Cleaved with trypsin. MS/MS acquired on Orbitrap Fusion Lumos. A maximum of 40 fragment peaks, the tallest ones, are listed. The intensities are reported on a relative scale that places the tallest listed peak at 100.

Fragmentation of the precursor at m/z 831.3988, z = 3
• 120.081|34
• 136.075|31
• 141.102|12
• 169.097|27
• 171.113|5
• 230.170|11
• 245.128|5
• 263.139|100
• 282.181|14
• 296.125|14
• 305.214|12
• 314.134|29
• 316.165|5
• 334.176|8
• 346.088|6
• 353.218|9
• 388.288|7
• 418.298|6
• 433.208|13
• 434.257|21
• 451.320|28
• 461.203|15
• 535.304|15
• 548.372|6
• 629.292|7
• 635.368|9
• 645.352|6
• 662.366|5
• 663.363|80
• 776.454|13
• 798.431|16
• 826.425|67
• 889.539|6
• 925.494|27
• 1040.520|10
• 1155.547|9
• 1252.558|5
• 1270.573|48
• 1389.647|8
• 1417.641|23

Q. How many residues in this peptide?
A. A total of 19 residues.

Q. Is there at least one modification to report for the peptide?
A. Yes. Modification(s): a TMTpro tag on the N-terminus.

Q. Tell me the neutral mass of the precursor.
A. Evaluating 3 × (m/z − 1.00728) gives 2491.175 Da.

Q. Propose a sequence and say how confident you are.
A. [+304.2071]-ETQYVDDDFPTDFPAIAPF - 0.99

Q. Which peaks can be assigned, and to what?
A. 263.139 = y2; 334.176 = y3; 434.257 = b1; 535.304 = b2; 663.363 = b3; 826.425 = b4; 925.494 = b5; 1040.520 = b6; 1155.547 = b7; 1270.573 = b8; 1417.641 = b9; 245.128 = y2-H2O; 316.165 = y3-H2O; 645.352 = b3-H2O; 1252.558 = b8-H2O; 635.368 = a3; 798.431 = a4; 1389.647 = a9; 141.102 = internal-PA-CO; 169.097 = internal-PA; 282.181 = internal-PAI; 296.125 = internal-PTD-H2O; 314.134 = internal-PTD; 346.088 = internal-DDD; 353.218 = internal-PAIA; 461.203 = internal-DFPT; 629.292 = internal-PTDFPA; 120.081 = immonium F; 136.075 = immonium Y; 305.214 = whole tag

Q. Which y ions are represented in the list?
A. y2 and y3.

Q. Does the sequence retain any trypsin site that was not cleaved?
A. Missed cleavages: none.

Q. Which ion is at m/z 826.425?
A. The ion observed at m/z 826.425 is b4. It represents the first 4 residues (ETQY), charge 1+.

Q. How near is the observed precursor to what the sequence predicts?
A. By calculation the m/z is 831.3991, which means an error of -0.4 ppm.